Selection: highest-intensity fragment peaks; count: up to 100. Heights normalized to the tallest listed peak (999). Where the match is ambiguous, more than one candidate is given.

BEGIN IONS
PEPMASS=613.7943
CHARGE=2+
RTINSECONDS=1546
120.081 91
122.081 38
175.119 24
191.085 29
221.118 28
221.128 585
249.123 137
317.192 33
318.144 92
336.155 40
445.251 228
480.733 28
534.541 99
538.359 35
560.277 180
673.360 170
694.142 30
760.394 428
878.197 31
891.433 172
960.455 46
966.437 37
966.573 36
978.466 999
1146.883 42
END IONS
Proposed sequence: TFSMSLDQAAR
Certainty: very high
Modifications: none; Monoisotopic mass: 1225.5761 Da; Intensity explained: 89%; Bond coverage: 8 of 10; Protein match: phenylalanine--tRNA ligase (SS50377_12278, V6LSD9); Position in protein: 302-312; Protein's organism: Spironucleus salmonicida
What each peak is: 175.119 y1 | 317.192 y3 | 445.251 y4 | 560.277 y5 | 673.360 y6 | 760.394 y7 | 891.433 y8 | 978.466 y9 | 249.123 b2 | 336.155 b3 | 960.455 y9-H2O | 480.733 y9-H2O 2+ | 318.144 b3-H2O | 221.128 a2 | 120.081 imm(F)

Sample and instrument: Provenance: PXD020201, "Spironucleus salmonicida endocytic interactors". The sample was prepared from Spironucleus salmonicida. Recorded for this sample: extract: native anti-HA co-immunoprecipitation eluate. Peptides were produced with trypsin as the protease. Instrument: Orbitrap Fusion Lumos.